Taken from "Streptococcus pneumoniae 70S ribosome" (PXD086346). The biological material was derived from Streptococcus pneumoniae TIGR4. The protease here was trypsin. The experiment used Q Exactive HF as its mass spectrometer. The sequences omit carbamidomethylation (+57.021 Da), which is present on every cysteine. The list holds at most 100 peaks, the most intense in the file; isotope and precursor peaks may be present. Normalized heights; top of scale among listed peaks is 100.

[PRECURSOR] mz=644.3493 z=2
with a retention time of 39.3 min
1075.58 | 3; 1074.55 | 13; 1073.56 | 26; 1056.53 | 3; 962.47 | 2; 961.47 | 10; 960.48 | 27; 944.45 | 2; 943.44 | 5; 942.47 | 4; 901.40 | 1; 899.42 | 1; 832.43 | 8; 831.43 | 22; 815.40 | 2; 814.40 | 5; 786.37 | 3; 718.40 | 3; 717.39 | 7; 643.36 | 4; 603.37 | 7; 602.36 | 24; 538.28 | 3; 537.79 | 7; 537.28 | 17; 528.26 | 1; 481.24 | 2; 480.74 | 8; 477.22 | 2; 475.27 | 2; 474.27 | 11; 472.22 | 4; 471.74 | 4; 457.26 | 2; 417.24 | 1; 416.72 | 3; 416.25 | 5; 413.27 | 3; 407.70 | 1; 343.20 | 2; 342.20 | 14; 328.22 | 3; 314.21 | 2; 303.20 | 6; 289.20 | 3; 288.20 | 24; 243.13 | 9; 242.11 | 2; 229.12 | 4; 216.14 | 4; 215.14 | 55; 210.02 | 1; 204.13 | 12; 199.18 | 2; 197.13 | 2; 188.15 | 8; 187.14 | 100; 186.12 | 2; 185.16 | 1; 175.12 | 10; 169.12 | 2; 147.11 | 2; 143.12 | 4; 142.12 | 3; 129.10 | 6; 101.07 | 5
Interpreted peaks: 175.12 y1 +R, 288.20 y2 +I, 417.24 y3 +E, 474.27 y4 +G, 602.36 y5 +K, 717.39 y6 +D, 831.43 y7 +N, 960.48 y8 +E, 480.74 y8++, 1073.56 y9 +I, 537.28 y9++, 215.14 b2 +TI, 328.22 b3 +I, 457.26 b4 +E, 814.40 y7-NH3, 407.70 y7-NH3++, 942.47 y8-H2O, 943.44 y8-NH3, 471.74 y8-H2O++, 472.22 y8-NH3++, 1056.53 y9-NH3, 197.13 b2-H2O, 187.14 a2, 186.12 int. KG, 243.13 int. IE, 188.15 a2 13C, 216.14 b2 13C, 289.20 y2 13C, 475.27 y4 13C, 481.24 y8++ 13C, 537.79 y9++ 13C, 603.37 y5 13C, 718.40 y6 13C, 815.40 y7-NH3 13C, 832.43 y7 13C, 944.45 y8-NH3 13C
Ranked matches:
- TIIENDKGEIR (confidence 0.99)
Mass error: +0.8 ppm | Cleavages seen: 9 of 10 | Species: Streptococcus pneumoniae | Precursor neutral mass: 1286.684 Da